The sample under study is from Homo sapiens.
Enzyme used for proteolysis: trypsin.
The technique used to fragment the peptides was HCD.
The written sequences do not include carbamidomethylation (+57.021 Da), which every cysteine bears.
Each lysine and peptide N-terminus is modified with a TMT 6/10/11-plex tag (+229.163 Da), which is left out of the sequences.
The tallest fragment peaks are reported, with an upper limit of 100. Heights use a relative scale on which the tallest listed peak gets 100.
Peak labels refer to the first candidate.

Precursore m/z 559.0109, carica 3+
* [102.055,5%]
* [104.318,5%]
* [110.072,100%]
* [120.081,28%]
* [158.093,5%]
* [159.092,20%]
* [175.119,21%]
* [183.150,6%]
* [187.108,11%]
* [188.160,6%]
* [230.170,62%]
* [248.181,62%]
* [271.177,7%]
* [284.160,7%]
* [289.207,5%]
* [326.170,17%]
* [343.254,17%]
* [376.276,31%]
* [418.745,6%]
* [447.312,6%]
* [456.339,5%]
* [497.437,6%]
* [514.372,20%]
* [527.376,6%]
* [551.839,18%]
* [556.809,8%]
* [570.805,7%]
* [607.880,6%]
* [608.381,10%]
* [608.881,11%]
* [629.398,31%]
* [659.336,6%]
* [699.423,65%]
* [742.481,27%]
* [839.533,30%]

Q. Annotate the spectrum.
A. y1 +R = 175.119 | y4 +LLL = 514.372 | y5 +D = 629.398 | y6 +I = 742.481 | y7 +P = 839.533 | b1 +L = 343.254 | b2 +L = 456.339 | b3 +A = 527.376 | b5 +GD = 699.423 | b6++ +H = 418.745 | y1-NH3 = 158.093 | y2-NH3 = 271.177 | int(PID) = 326.170 | imm(H) = 110.072 | tag ion = 230.170

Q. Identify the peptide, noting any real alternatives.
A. {"LLAGDHPIDLLLR": 0.99}

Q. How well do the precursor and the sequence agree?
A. The error is +4.6 ppm relative to the theoretical m/z of 559.0083.

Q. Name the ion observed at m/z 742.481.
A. The ion observed at m/z 742.481 is y6. It represents the last 6 residues (IDLLLR), charge 1+.

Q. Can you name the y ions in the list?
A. y1, y4, y5, y6 and y7.

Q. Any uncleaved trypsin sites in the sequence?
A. Missed sites: 0.